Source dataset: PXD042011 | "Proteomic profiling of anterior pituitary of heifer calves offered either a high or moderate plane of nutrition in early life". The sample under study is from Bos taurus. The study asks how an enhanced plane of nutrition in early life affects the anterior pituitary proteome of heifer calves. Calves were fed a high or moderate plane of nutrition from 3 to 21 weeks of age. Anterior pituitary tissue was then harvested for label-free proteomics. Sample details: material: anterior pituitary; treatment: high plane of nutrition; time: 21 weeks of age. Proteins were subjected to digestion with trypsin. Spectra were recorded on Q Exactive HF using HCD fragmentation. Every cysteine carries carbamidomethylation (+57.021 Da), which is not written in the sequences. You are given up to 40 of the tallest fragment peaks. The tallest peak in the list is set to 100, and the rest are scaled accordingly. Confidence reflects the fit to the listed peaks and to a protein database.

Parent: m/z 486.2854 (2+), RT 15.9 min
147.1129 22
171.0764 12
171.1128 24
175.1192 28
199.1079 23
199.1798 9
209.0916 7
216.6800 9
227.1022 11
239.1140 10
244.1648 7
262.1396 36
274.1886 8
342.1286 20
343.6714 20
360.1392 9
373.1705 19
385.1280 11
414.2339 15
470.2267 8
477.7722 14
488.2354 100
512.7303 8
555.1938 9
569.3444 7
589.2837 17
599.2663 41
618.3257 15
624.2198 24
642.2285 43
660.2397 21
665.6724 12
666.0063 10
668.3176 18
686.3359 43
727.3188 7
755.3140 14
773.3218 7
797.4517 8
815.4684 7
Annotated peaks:
175.1192: y1 +R
815.4684: y7
569.3444: b5
797.4517: b7 +VE
477.7722: precursor-NH3²⁺
Best match: RVLAEVER (prob. 90%)
PTMs: none
Elemental formula: C41H74N14O13
Theoretical neutral mass: 970.5560 Da
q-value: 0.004
From protein: Laminin subunit alpha-5 (LAMA5, A0A3Q1MA79)
Protein's organism: Bos taurus